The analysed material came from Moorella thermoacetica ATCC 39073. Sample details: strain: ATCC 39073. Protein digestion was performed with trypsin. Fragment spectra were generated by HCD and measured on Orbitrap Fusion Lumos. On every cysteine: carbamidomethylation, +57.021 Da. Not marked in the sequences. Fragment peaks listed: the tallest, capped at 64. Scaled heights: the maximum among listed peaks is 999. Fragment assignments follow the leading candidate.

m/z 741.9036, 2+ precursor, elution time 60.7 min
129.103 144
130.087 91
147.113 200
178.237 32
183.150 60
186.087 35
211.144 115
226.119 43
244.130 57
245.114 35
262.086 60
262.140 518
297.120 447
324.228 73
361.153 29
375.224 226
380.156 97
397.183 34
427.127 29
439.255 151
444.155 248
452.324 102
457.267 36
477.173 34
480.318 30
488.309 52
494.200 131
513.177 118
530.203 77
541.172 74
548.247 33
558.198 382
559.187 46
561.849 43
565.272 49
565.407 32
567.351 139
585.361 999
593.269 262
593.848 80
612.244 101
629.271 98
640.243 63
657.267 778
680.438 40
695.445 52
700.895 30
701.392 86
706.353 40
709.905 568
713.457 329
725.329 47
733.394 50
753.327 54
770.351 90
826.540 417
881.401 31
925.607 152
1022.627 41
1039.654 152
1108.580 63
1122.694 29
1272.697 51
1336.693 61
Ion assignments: 147.113: y1+, 262.140: y2+, 375.224: y3+, 488.309: y4+, 585.361: y5+, 713.457: y6+, 826.540: y7+, 925.607: y8+, 1039.654: y9+, 593.848: y10++, 297.120: b3+, 444.155: b4+, 558.198: b5+, 657.267: b6+, 770.351: b7+, 1108.580: b10+, 1336.693: b12+, 129.103: y1-H2O+, 130.087: y1-NH3+, 244.130: y2-H2O+, 245.114: y2-NH3+, 567.351: y5-H2O+, 695.445: y6-H2O+, 1022.627: y9-NH3+, 1122.694: y10-CH4SO+, 561.849: y10-CH4SO++, 380.156: b4-CH4SO+, 427.127: b4-NH3+, 494.200: b5-CH4SO+, 541.172: b5-NH3+, 593.269: b6-CH4SO+, 640.243: b6-NH3+, 706.353: b7-CH4SO+, 753.327: b7-NH3+, 1272.697: b12-CH4SO+, 530.203: a5+, 629.271: a6+, 709.905: prec-CH4SO++, 733.394: prec-NH3++, 183.150: int(PL-CO), 186.087: int(GQ), 211.144: int(PL), 262.086: int(M[Oxidation]N), 324.228: int(PLI), 361.153: int(M[Oxidation]NV), 439.255: int(PLID), 452.324: int(LKPL)
Sequence: [Gln->pyro-Glu]-QGQM[Oxidation]NVLKPLIDK
Confidence in the match: 99%
Other candidates: none
PTMs: cyclisation to pyroglutamate on the N-terminus and oxidation on M4
Cleavages seen: 10 of 12
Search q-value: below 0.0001
Source protein: D-xylose-binding periplasmic protein (Moth_2022, Q2RGX1)
Location: 189-201
Precursor neutral mass: 1481.793 Da